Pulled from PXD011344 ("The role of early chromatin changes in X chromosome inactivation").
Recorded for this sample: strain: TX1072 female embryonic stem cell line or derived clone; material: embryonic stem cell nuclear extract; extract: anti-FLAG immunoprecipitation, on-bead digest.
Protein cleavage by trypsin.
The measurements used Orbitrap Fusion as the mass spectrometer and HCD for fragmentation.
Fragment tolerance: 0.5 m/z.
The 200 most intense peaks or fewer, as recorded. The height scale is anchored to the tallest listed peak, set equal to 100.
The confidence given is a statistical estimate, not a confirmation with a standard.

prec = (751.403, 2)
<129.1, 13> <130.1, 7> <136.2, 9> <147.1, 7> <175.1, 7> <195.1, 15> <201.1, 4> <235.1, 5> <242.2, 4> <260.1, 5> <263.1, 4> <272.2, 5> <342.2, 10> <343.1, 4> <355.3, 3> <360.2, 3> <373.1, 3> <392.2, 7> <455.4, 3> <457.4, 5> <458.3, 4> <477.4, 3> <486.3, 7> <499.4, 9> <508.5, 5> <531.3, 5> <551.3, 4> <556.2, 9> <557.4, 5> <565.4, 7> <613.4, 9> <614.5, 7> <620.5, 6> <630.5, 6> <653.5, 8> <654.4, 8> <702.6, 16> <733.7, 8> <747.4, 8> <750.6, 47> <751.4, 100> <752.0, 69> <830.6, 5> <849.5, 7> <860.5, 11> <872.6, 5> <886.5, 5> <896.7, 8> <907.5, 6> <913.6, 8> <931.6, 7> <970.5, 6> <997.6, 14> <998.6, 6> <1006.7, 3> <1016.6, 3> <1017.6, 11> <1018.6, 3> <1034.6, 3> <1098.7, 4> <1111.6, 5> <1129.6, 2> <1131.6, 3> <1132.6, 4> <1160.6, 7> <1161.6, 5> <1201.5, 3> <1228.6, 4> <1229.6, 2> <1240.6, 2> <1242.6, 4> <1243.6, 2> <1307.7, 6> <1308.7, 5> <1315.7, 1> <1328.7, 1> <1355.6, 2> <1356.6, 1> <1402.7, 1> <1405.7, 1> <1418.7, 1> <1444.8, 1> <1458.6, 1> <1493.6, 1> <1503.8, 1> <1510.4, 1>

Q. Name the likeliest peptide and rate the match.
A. GHFYMHVGSLLLK, confident, 98%

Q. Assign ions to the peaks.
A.
m/z 195.1: b2
m/z 997.6: y9
m/z 129.1: y1-H2O
m/z 342.2: b3
m/z 499.4: y9^2
m/z 556.2: b10-H2O^2 or y5-NH3
m/z 136.2: immonium Y
m/z 147.1: y1
m/z 1160.6: y10
m/z 565.4: b10^2
m/z 486.3: y4
m/z 630.5: y6
m/z 1307.7: y11
m/z 998.6: y9 isotope
m/z 260.1: y2
m/z 1161.6: y10 isotope
m/z 1308.7: y11 isotope
m/z 242.2: y2-H2O
m/z 1242.6: b11
m/z 477.4: a4
m/z 355.3: y3-H2O
m/z 373.1: y3
m/z 1129.6: b10
m/z 1243.6: b11 isotope
m/z 1355.6: b12
m/z 1356.6: b12 isotope
m/z 1444.8: y12

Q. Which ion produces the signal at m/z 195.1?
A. Peak m/z 195.1 -> b2: the first 2 residues (GH), charge 1+.